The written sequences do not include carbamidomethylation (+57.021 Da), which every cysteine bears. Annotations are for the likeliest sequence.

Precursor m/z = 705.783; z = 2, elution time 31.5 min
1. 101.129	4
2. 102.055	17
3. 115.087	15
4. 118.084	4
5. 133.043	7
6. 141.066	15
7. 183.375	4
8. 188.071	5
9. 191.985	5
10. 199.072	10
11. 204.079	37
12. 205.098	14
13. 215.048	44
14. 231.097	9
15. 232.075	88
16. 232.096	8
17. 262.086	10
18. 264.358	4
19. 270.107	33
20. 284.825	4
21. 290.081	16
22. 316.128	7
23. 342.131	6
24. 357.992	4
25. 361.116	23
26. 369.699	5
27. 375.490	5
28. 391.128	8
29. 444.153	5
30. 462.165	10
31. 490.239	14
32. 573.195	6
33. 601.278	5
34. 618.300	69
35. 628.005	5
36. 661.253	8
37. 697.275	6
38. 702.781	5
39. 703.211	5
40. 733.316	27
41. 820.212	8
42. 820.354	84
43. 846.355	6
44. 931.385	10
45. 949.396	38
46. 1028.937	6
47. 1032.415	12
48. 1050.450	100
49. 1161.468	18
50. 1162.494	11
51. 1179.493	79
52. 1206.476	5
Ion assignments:
mz,ion
102.055,imm(E)
133.043,imm(C(cam))
204.079,a2
205.098,y1
231.097,internal ET
232.075,b2
262.086,internal CE-CO
290.081,internal CE
316.128,y2-H2O
361.116,b3
391.128,internal CET
444.153,b4-H2O
462.165,b4
490.239,y3
573.195,b5-H2O
601.278,y4-NH3
618.300,y4
661.253,y10-H2O++
697.275,precursor-NH3++
733.316,y5
820.354,y6
931.385,y7-H2O
949.396,y7
1050.450,y8
1161.468,y9-H2O
1179.493,y9
1206.476,b10
Putative peptide: ACETESDQREW, probability 99%
Molecular formula: C56H83N17O24S; Share of listed intensity explained: 75%; Source protein: Arf-GAP with dual PH domain-containing protein 1 (ADAP1, O75689); Position in protein: 337-347; Protein's organism: Homo sapiens; Order not shown by the fragments: A1-C2, R9-E10

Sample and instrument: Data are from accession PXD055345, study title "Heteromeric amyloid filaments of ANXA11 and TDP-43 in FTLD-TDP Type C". Sample source (organism): Homo sapiens. Recorded for this sample: material: prefrontal cortex, sarkosyl-insoluble filament extract; clinical group: FTLD-TDP type C; extract: sarkosyl-insoluble, chymotrypsin digest; fraction: 5. The digest was prepared with chymotrypsin. Instrument: Q Exactive Plus; fragmentation: HCD.